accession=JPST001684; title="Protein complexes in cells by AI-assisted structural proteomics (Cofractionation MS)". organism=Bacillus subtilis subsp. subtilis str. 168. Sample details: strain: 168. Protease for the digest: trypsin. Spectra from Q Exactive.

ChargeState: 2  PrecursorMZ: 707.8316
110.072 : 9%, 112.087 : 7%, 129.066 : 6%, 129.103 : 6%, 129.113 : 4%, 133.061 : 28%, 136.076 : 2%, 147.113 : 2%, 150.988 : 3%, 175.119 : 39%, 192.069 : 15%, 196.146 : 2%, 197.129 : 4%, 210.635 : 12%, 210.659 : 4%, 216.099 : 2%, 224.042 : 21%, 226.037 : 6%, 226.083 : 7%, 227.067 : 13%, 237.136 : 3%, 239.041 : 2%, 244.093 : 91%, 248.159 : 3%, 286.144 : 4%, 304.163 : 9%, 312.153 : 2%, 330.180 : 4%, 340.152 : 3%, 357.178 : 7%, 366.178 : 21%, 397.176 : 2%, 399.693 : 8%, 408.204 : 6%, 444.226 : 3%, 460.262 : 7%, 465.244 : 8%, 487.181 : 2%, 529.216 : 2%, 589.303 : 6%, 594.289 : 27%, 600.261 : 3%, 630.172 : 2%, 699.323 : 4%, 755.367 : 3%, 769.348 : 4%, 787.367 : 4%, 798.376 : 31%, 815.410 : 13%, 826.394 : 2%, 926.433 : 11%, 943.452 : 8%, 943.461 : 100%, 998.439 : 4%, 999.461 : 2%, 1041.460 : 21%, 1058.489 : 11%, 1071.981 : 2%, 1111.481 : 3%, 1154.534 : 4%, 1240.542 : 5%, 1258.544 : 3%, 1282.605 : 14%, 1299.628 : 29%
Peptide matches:
  DQIDGAPEERER, 99%
Modified residues: none
Mass error: +0.1 ppm
Organism: Bacillus subtilis
Observed mass: 1413.649 Da
Specificity: one end was not made by the enzyme
Fragment matches: 112.087 R-NH3 immonium | 129.066 GA internal | 129.113 R immonium | 175.119 y1+ | 216.099 a2+ | 226.083 b2-H2O+ | 227.067 b2-NH3+ | 244.093 b2+ | 304.163 y2+ | 340.152 b3-NH3+ | 357.178 b3+ | 399.693 y6-NH3++ | 408.204 y6++ | 460.262 y3+ | 589.303 y4+ | 600.261 b6+ | 699.323 precursor-NH3++ | 798.376 y6-NH3+ | 815.410 y6+ | 926.433 y8-NH3+ | 943.461 y8+ | 1041.460 y9-NH3+ | 1058.489 y9+ | 1154.534 y10-NH3+ | 1240.542 b11+ | 1282.605 y11-NH3+ | 1299.628 y11+